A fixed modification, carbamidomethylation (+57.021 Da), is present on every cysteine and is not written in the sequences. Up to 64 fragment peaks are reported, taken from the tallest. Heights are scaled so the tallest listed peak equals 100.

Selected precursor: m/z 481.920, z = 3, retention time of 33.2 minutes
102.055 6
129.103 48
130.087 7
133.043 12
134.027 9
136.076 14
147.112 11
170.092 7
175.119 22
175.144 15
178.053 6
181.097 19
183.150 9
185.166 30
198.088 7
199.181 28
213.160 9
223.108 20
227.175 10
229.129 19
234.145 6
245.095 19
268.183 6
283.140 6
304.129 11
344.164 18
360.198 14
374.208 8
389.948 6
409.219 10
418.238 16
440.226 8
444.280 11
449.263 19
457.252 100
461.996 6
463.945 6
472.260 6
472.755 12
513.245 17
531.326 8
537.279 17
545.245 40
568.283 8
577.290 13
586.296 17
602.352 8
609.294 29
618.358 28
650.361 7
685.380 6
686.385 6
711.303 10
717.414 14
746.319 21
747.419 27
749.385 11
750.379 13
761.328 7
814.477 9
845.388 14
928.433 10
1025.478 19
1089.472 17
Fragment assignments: 102.055 = immonium E | 133.043 = immonium C(cam) | 175.119 = y1+ | 199.181 = a2+ | 227.175 = b2+ | 229.129 = y4++ | 283.140 = int(PGQ) | 344.164 = int(PM[+15.9949]V) | 360.198 = y3+ | 440.226 = y4-NH3+ | 457.252 = y4+ | 472.260 = int(KPM[+15.9949]V) | 513.245 = y9-CH4SO++ | 545.245 = y9++ | 568.283 = y5-H2O+ | 577.290 = y10-CH4SO++ | 586.296 = y5+ | 609.294 = y10++ | 746.319 = y6+ | 845.388 = y7+ | 928.433 = y8-CH4SO+ | 1025.478 = y9-CH4SO+ | 1089.472 = y9+
Suggested sequence: LLKPM[+15.9949]VCEPGQR
P(correct): 0.99
Not ruled out: n/a
Formula: C61H106N18O18S2
Calculated monoisotopic mass: 1442.7374 Da
Bonds covered: 8 of 11
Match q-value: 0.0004
Measured neutral mass: 1442.738 Da
Order not shown by the fragments: P4-M5, G10-Q11

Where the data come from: The digesting enzyme was trypsin. The mass spectrometer used was Q Exactive, with HCD as the fragmentation method.